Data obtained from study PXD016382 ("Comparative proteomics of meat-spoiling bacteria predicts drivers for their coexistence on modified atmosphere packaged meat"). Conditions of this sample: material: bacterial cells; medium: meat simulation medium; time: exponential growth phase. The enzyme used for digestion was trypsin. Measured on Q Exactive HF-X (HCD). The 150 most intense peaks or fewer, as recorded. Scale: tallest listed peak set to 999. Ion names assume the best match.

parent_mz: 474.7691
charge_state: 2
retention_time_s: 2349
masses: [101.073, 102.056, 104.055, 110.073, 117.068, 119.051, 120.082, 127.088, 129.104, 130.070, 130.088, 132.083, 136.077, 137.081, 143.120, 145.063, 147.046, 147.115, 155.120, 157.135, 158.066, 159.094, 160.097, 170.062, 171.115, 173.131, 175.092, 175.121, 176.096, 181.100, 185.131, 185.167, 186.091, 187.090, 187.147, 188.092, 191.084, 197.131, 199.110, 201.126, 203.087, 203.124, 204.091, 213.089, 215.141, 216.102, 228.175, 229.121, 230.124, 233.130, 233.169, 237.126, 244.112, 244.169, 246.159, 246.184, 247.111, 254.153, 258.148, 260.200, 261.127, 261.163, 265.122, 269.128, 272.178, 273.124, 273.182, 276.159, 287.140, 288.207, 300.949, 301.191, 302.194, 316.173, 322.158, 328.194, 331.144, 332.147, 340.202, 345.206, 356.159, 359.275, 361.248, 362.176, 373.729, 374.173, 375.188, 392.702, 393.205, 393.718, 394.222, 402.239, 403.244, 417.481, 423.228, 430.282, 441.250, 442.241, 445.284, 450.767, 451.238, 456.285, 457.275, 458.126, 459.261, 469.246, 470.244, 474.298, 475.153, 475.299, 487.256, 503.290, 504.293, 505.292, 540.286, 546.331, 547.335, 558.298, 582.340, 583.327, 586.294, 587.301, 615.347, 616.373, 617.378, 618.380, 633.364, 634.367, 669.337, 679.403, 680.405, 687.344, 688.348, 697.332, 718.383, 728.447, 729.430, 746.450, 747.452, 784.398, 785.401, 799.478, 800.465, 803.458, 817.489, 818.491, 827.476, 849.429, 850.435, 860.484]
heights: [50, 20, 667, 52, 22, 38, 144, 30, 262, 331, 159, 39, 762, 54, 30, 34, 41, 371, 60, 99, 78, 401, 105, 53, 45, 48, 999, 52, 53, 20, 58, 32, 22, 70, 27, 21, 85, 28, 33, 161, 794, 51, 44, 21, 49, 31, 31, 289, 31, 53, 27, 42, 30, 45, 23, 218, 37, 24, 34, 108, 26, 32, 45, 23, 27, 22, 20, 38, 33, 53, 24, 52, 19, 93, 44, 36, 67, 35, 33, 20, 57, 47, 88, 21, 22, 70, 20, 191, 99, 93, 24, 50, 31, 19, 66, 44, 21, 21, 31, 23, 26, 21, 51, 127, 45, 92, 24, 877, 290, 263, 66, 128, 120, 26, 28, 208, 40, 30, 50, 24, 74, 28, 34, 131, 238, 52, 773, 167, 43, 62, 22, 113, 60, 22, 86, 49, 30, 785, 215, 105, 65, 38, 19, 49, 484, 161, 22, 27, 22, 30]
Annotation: y1 +K at 147.115 | y2 +L at 260.200 | y3 +T at 361.248 | y5 +AN at 546.331 | y6 +S at 633.364 | y7 +L at 746.450 | y7²⁺ at 373.729 | y8 +A at 817.489 | b2 +MA at 203.087 | b3 +L at 316.173 | y1-H2O at 129.104 | y1-NH3 at 130.088 | y6-H2O at 615.347 | y7-NH3 at 729.430 | y8-H2O at 799.478 | y8-NH3 at 800.465 | a2 at 175.092 | int(AL-CO) at 157.135 | int(LS-CO) at 173.131 | int(AL) at 185.131 | int(AN) at 186.091 | int(TL-CO) at 187.147 | int(TL-H2O) at 197.131 | int(LS) at 201.126 | int(TL) at 215.141 | int(NT) at 216.102 | int(ANT-H2O) at 269.128 | int(SAN) at 273.124 | int(ANT) at 287.140 | int(SANT) at 374.173 | imm. M at 104.055 | a2 13C at 176.096 | b2 13C at 204.091 | y5 13C at 547.335 | y6 13C at 634.367 | y7 13C at 747.452 | y8 13C at 818.491
Possible peptides:
1. MALSANTLK [99%]
Molecular formula: C40H73N11O13S | Monoisotopic mass: 947.5110 Da | Mass error: +13.3 ppm | Explained intensity: 46% | Backbone bonds with an ion: 7 of 8 | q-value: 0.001 | Species: Carnobacterium divergens | Neutral mass: 947.524 Da
Likely also present: SGWITTGPK/2 at m/z 473.76, with b2 at 145.063 | y2 at 244.169 | y3 at 301.191 | b3 at 331.144 | y4 at 402.239 | y5 at 503.290 | y6 at 616.373